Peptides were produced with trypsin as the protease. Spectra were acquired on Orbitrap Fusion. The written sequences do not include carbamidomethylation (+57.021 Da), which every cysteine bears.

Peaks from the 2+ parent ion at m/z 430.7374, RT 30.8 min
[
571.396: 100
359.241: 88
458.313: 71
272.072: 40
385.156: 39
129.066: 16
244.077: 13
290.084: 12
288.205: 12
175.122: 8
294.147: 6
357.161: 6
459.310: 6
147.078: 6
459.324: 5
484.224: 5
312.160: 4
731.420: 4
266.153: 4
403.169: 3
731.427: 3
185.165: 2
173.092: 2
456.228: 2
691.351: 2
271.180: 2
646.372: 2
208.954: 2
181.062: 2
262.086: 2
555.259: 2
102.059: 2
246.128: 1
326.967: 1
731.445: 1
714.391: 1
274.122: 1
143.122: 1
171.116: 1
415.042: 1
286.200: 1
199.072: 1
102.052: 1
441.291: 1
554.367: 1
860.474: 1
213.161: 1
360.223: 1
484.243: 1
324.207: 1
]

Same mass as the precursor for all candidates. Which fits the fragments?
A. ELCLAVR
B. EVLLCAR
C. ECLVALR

The answer is C, ECLVALR.

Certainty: 99%
Matched peaks: y1 175.122, y2 288.205, y3 359.241, y4 458.313, y5 571.396, y5^2+ 286.200, y6 731.420, b2 290.084, b3 403.169, y2-NH3 271.180, y4-NH3 441.291, y5-NH3 554.367, y6-NH3 714.391, b2-H2O 272.072, b3-H2O 385.156, b4-H2O 484.224, b5-H2O 555.259, a2 262.086, prec 860.474, internal LV-CO 185.165, internal LV 213.161, internal CL-CO 246.128, internal CL 274.122